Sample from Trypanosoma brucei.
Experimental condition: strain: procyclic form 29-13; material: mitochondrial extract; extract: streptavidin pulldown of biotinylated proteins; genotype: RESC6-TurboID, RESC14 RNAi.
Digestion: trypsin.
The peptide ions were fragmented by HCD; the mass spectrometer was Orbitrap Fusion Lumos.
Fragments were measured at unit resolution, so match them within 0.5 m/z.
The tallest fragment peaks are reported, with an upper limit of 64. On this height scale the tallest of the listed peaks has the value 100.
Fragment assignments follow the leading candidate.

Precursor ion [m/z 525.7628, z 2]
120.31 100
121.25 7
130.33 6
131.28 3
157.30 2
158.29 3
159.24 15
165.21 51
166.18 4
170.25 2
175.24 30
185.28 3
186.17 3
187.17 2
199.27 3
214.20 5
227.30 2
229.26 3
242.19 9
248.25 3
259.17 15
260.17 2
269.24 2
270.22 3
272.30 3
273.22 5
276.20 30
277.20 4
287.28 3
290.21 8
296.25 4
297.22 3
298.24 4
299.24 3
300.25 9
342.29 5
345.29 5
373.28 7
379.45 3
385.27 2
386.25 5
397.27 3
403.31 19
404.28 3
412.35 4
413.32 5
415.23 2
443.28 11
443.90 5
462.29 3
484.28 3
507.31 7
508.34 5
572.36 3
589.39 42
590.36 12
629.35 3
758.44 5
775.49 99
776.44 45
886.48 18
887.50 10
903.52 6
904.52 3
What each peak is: 159.24 [imm(W)], 175.24 [y1], 248.25 [a2], 259.17 [b2-NH3], 272.30 [y2-H2O], 273.22 [y2-NH3], 276.20 [b2], 290.21 [y2], 385.27 [y3-H2O], 386.25 [y3-NH3], 403.31 [y3], 404.28 [y3 13C], 443.28 [y6-H2O^2], 462.29 [b3], 572.36 [y4-NH3], 589.39 [y4], 590.36 [y4 13C], 758.44 [y5-NH3], 775.49 [y5], 776.44 [y5 13C], 886.48 [y6-NH3], 887.50 [y6-NH3 13C], 903.52 [y6], 904.52 [y6 13C]
Candidate sequences:
1) FQWWLDR (prob. 99%)
Modified residues: none | Formula: C52H67N13O11 | Theoretical neutral mass: 1049.5083 Da | Error: +2.6 ppm | Backbone bonds with an ion: 6 of 6 | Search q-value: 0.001 | Observed mass: 1049.511 Da | Order taken from the database: none